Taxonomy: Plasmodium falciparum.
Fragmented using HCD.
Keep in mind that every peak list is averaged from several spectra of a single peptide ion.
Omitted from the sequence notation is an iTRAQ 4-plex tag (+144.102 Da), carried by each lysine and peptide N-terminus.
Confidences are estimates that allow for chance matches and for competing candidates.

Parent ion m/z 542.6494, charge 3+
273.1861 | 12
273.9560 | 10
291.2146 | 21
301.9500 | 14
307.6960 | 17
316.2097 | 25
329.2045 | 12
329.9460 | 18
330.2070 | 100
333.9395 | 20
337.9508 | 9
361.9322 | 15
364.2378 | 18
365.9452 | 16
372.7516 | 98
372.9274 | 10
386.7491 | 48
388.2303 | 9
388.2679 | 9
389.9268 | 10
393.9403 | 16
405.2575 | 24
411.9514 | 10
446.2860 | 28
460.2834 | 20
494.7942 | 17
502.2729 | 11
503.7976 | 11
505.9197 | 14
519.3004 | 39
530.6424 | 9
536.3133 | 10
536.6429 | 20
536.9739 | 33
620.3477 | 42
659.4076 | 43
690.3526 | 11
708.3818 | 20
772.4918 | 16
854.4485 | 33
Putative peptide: KQNIFSTNNK (confident)
PTMs: only the fixed ones | Molecular formula: C63[13C]9H120N19[15N]3O20 | Intensity explained: 56% | Cleavages seen: 8 of 9
Labelled peaks: 291.2146: y1, 405.2575: y2, 519.3004: y3, 620.3477: y4, 854.4485: y6, 273.1861: b2²⁺, 659.4076: b3, 330.2070: b3²⁺, 772.4918: b4, 386.7491: b4²⁺, 460.2834: b5²⁺, 503.7976: b6²⁺, 388.2303: y2-NH3, 502.2729: y3-NH3, 690.3526: y5-NH3, 494.7942: b6-H2O²⁺, 536.6429: p-H2O³⁺, 536.9739: p-NH3³⁺